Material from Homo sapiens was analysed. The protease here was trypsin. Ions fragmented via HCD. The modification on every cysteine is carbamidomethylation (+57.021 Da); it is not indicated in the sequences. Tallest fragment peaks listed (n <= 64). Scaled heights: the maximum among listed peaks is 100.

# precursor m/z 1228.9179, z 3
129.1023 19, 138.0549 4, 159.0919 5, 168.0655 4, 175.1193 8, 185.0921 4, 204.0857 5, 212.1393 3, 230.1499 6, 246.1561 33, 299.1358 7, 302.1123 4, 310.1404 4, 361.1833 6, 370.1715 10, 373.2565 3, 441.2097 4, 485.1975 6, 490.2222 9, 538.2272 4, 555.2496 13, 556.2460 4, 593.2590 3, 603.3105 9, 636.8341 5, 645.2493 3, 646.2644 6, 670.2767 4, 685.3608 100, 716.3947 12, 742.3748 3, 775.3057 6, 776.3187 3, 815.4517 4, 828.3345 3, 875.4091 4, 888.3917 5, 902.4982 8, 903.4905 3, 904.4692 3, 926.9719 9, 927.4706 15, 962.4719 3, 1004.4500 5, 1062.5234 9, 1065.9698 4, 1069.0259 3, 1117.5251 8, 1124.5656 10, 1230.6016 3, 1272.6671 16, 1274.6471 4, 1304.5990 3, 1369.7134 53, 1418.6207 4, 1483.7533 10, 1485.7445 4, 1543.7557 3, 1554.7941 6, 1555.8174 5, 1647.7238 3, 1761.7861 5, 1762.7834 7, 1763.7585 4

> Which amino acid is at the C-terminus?
Arginine [R].

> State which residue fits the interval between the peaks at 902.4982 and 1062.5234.
Gap: 160.0252 | Match: cysteine (C) with carbamidomethylation | Residue mass: 160.0306

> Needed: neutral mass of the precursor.
That works out to 3683.732 Da: (m/z − 1.00728) × 3.

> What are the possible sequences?
TKPGCSMLEIWDVEDPSNAANPPLCSVLLEDAR (confidence 0.99)

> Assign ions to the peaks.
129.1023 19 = ?, 138.0549 4 = ?, 159.0919 5 = immonium W, 168.0655 4 = ?, 175.1193 8 = y1, 185.0921 4 = internal PS, 204.0857 5 = ?, 212.1393 3 = b2-H2O, 230.1499 6 = b2, 246.1561 33 = y2, 299.1358 7 = internal PSN, 302.1123 4 = internal WD, 310.1404 4 = ?, 361.1833 6 = y3, 370.1715 10 = internal PSNA, 373.2565 3 = ?, 441.2097 4 = internal PSNAA, 485.1975 6 = ?, 490.2222 9 = y4, 538.2272 4 = ?, 555.2496 13 = internal PSNAAN, 556.2460 4 = ?, 593.2590 3 = ?, 603.3105 9 = y5, 636.8341 5 = y11 2+, 645.2493 3 = ?, 646.2644 6 = internal PGCSML, 670.2767 4 = ?, 685.3608 100 = y12 2+, 716.3947 12 = y6, 742.3748 3 = y13 2+, 775.3057 6 = ?, 776.3187 3 = ?, 815.4517 4 = y7, 828.3345 3 = ?, 875.4091 4 = b8, 888.3917 5 = ?, 902.4982 8 = y8, 903.4905 3 = ?, 904.4692 3 = ?, 926.9719 9 = ?, 927.4706 15 = ?, 962.4719 3 = y18 2+, 1004.4500 5 = b9, 1062.5234 9 = y9, 1065.9698 4 = b19 2+, 1069.0259 3 = ?, 1117.5251 8 = b10, 1124.5656 10 = ?, 1230.6016 3 = ?, 1272.6671 16 = y11, 1274.6471 4 = ?, 1304.5990 3 = ?, 1369.7134 53 = y12, 1418.6207 4 = ?, 1483.7533 10 = y13, 1485.7445 4 = ?, 1543.7557 3 = ?, 1554.7941 6 = y14, 1555.8174 5 = ?, 1647.7238 3 = ?, 1761.7861 5 = b15, 1762.7834 7 = b15 isotope, 1763.7585 4 = ?

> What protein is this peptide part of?
Probable C-mannosyltransferase DPY19L2 (DPY19L2, Q6NUT2), residues 708 to 740.

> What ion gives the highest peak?
m/z: 685.3608 | Ion: y12 2+ | Description: the last 12 residues (PPLCSVLLEDAR), charge 2+

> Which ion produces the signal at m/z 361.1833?
Peak at m/z 361.1833, assigned y3: the last 3 residues (DAR), charge 1+.